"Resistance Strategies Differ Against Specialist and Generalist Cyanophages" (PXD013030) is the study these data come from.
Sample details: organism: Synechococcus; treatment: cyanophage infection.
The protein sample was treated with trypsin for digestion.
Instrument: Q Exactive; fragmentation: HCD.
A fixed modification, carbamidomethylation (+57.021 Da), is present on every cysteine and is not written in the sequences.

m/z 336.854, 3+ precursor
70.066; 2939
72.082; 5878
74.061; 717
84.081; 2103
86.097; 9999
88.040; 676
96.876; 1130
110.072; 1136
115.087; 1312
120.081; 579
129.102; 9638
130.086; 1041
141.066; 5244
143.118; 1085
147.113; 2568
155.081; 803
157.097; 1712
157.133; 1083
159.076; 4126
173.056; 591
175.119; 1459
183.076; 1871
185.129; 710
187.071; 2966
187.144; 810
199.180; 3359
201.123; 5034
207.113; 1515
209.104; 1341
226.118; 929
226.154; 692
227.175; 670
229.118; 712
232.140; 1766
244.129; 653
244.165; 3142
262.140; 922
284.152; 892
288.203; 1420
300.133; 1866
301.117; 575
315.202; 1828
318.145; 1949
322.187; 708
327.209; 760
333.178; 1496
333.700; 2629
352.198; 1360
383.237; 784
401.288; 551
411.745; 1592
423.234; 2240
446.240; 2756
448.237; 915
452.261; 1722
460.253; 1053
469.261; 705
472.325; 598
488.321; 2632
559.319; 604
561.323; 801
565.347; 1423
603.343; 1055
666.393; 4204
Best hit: ADGVTLHAPK
Confidence: 0.99
Also possible: -
Modifications: none; Chemical formula: C44H73N13O14; Matched intensity: 63%; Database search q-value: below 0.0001; Measured neutral mass: 1007.540 Da
Fragment matches: {"y1": 147.113, "y1^2+": 74.061, "y2": 244.165, "y3": 315.202, "y4": 452.261, "y5": 565.347, "y6": 666.393, "y6^2+": 333.700, "y7^2+": 383.237, "y8^2+": 411.745, "y9^2+": 469.261, "b2": 187.071, "y1-18": 129.102, "y1-17": 130.086, "y2-18": 226.154, "y9-18^2+": 460.253, "a2": 159.076, "int. GV": 157.097, "int. DG": 173.056, "int. VT": 201.123, "int. HA": 209.104, "int. LHA": 322.187, "int. TLH": 352.198, "int. TLHA": 423.234, "P immonium": 70.066, "V immonium": 72.082, "K-17 immonium": 84.081, "L/I immonium": 86.097, "D immonium": 88.040, "H immonium": 110.072}